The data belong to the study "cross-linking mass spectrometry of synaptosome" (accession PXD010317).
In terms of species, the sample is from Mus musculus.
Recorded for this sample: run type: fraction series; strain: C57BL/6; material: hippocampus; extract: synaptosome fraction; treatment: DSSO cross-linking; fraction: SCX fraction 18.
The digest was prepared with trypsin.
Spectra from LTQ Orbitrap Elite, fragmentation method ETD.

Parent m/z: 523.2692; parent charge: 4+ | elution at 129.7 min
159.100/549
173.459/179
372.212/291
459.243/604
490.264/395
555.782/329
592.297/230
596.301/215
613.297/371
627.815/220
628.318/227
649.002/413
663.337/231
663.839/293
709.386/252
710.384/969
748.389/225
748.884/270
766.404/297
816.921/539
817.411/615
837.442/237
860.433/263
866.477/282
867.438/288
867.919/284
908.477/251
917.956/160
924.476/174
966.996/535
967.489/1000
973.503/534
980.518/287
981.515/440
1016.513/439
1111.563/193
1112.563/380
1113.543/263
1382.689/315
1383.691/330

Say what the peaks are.
159.10: z1
372.21: z3
459.24: z4
490.26: z10^2
555.78: z11^2
592.30: c10^2
596.30: z5
613.30: z12^2
627.82: c11^2
628.32: c11^2 isotope
649.00: z18^3
663.34: c12^2
663.84: c12^2 isotope
709.39: z6
710.38: c6
748.39: c14^2
748.88: c14^2 isotope
766.40: z7
816.92: c15^2
837.44: z8
860.43: c16^2
866.48: c7
908.48: z9
967.00: c18^2
981.52: c8
1111.56: z11+H
1112.56: c9
1382.69: c13
1383.69: c13 isotope

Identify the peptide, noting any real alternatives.
(ac)-SVIDHVRDMAAAGLHSNVR
How sure: high, 99%

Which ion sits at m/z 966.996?
Ion: c18^2. m/z: 966.996. Corresponds to the first 18 residues (SVIDHVRDMAAAGLHSNV), charge 2+.

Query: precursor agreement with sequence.
The error is -0.5 ppm, given a calculated m/z of 523.2695.

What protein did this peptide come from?
Anaphase-promoting complex subunit 7 (Anapc7, Q9WVM3), residues 2 to 20.

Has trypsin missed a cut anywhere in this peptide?
Number missed: 1, directly after R7.